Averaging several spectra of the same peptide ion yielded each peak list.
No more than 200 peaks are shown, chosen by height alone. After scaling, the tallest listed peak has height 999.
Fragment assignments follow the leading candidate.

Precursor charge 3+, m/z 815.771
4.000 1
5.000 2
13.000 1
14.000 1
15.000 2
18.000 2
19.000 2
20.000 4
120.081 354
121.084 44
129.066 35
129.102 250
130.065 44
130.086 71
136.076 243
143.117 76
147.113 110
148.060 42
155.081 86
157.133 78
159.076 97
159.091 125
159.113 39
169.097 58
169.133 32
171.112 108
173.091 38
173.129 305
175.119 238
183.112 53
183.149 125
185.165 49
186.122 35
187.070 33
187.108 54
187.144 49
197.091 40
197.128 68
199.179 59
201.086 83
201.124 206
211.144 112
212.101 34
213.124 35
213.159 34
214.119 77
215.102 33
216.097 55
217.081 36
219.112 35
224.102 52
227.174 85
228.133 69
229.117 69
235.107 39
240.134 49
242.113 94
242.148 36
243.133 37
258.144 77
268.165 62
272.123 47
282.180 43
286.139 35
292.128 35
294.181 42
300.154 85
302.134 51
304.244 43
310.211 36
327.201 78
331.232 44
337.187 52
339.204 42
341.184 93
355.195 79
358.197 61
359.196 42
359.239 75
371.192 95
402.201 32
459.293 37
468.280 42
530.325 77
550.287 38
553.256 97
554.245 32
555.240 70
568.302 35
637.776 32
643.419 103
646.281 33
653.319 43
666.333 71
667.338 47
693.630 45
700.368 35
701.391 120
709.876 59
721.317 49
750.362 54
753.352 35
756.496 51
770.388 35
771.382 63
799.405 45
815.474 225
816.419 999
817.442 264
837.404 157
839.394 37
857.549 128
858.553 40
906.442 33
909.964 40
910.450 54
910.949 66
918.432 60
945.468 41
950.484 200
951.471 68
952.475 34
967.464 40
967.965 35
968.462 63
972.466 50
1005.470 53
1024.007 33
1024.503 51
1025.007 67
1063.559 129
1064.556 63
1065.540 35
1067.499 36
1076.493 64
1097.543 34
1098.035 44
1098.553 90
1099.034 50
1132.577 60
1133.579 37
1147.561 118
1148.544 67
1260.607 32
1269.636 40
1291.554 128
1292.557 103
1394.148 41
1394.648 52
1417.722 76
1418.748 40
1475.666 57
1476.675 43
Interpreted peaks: y1 (147.113), y3 (331.232), y4 (459.293), y5 (530.325), y6 (643.419), y7 (756.496), y8 (857.549), b5 (555.240), b12 (1291.554), b12++ (646.281), b14 (1475.666), y1-H2O (129.102), y1-NH3 (130.086), b9-H2O (972.466), b12-NH3++ (637.776), a2 (197.128), y8 13C (858.553), b12 13C (1292.557), b14 13C (1476.675)
Hits:
1) Q[Gln->pyro-Glu]INDTLGHQEGDLAITLLAQAIK | 90%
PTMs: cyclisation to pyroglutamate on Q1; Molecular formula: C107H177N29O36; Monoisotopic mass: 2444.2911 Da; Source protein: Probable diguanylate cyclase DgcJ (dgcJ, P76237); Residues: 388-410; Species: Escherichia coli

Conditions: organism=Escherichia coli. Fragmentation: HCD.